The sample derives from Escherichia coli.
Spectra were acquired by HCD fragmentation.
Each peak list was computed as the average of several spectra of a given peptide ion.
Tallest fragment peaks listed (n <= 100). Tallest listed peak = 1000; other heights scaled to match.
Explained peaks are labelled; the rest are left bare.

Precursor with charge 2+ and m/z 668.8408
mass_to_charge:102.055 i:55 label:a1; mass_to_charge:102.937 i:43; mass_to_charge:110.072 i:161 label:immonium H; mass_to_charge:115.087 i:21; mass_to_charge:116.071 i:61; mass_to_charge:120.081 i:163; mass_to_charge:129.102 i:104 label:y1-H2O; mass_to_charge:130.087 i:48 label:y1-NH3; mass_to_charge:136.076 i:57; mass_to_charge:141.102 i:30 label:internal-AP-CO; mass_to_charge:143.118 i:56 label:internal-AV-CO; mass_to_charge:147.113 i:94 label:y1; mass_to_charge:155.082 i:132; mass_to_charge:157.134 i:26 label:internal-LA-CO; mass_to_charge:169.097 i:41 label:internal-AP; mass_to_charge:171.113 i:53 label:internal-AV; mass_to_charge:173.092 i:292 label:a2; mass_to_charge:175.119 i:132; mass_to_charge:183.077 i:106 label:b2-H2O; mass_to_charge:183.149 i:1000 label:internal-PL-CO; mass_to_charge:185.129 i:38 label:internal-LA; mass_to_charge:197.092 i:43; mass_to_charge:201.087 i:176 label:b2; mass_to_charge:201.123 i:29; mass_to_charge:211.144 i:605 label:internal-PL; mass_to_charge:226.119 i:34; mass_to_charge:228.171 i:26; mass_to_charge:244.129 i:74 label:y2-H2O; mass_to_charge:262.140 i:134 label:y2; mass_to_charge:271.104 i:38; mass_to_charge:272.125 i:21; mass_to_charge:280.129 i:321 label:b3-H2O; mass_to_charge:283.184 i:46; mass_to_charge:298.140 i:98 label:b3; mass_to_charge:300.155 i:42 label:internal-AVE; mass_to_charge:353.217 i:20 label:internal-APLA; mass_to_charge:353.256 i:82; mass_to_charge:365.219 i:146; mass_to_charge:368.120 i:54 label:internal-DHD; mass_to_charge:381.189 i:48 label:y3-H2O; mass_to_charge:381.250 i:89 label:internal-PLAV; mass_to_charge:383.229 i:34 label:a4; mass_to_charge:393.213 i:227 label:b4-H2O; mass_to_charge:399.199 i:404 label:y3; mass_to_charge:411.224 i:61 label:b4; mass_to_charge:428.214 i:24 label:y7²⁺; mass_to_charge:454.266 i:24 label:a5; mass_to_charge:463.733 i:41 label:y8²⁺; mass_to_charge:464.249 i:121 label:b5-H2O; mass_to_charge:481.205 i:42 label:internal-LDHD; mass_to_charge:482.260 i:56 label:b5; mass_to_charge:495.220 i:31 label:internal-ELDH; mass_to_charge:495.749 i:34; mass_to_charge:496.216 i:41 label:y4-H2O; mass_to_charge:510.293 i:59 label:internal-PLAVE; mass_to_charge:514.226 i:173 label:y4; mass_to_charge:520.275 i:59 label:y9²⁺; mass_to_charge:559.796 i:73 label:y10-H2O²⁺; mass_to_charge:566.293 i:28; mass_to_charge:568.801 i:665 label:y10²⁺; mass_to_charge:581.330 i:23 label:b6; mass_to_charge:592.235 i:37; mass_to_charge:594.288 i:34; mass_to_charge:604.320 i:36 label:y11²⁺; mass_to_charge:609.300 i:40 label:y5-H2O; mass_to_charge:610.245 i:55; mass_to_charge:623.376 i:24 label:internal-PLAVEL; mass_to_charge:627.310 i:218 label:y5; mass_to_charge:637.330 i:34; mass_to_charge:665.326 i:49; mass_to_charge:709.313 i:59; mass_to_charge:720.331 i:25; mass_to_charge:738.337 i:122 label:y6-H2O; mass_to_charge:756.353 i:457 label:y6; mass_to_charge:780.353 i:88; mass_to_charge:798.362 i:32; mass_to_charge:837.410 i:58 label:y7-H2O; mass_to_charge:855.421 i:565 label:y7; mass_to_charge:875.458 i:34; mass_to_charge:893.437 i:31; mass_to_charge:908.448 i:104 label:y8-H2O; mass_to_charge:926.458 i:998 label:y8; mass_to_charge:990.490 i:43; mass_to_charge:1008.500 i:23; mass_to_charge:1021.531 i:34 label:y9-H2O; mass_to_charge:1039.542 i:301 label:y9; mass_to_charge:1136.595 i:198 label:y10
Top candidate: EAPLAVELDHDK
Chance of being right: 99%
Not ruled out: none
Modifications: none; Calculated monoisotopic mass: 1335.6670 Da; Bond coverage: 11 of 11; Residues the ladder does not order: none